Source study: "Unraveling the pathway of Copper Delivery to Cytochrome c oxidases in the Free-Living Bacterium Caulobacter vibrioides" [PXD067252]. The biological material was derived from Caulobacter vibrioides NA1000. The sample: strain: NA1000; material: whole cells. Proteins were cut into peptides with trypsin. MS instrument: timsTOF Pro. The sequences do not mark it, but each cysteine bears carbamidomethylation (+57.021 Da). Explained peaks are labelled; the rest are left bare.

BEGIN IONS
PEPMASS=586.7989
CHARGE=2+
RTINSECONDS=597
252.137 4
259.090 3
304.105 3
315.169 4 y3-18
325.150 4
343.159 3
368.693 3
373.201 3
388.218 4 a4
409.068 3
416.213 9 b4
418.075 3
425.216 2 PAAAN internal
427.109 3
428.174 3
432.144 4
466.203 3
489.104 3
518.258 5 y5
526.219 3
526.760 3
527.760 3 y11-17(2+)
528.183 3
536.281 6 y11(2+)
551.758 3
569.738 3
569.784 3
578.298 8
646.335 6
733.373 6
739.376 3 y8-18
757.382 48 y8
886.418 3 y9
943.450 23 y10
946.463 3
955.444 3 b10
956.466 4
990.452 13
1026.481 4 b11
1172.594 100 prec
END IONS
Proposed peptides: {"TKGEPAAANDAK": 0.99}
PTMs: none
Elemental formula: C48H81N15O19
Calculated mass: 1171.5833 Da
Precursor error: -0.1 ppm
Backbone bonds with an ion: 7 of 11
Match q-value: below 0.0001
Protein: Sec translocon accessory complex subunit YajC (CCNA_02071, A0A0H3CB17)
Residues: 91-102
Organism: Caulobacter vibrioides
Residues whose order the peaks leave open: P5-A7, A8-D10